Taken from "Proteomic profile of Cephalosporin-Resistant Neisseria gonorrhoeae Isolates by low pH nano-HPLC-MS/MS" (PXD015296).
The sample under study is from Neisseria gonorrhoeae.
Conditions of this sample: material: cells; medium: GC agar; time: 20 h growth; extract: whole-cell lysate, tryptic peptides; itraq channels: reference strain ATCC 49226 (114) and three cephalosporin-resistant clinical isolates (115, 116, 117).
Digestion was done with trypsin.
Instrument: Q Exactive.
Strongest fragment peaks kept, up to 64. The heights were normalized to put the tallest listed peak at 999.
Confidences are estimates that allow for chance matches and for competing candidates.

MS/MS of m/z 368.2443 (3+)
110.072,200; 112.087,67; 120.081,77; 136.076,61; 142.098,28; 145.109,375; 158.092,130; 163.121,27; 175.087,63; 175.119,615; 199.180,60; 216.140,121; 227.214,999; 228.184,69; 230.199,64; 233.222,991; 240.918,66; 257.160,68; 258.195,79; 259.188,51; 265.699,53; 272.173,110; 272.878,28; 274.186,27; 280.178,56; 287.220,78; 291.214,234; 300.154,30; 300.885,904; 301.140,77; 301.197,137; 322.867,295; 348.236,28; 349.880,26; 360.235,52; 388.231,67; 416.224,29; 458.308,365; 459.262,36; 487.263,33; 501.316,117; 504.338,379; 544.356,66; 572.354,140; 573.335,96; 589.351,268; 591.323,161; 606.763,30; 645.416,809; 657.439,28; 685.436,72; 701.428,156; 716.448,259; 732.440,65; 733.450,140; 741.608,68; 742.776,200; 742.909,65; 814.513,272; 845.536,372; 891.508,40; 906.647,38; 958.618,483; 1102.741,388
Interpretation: [iTRAQ4plex]-IK[iTRAQ4plex]DALVR, 99%
Formula: C44[13C]6H91N13[15N]2O12
Bond coverage: 6 of 6
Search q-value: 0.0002
Protein's organism: Neisseria gonorrhoeae
Peak annotations: 112.087 immonium R-NH3 | 145.109 tag ion | 158.092 y1-NH3 | 175.119 y1 | 230.199 a1 | 257.160 y2-NH3 | 258.195 b1 | 265.699 b2++ | 274.186 y2 | 300.154 int(DAL) | 458.308 y4 | 572.354 int(K[iTRAQ4plex]DAL) | 573.335 y5 | 645.416 b3 | 716.448 b4 | 845.536 y6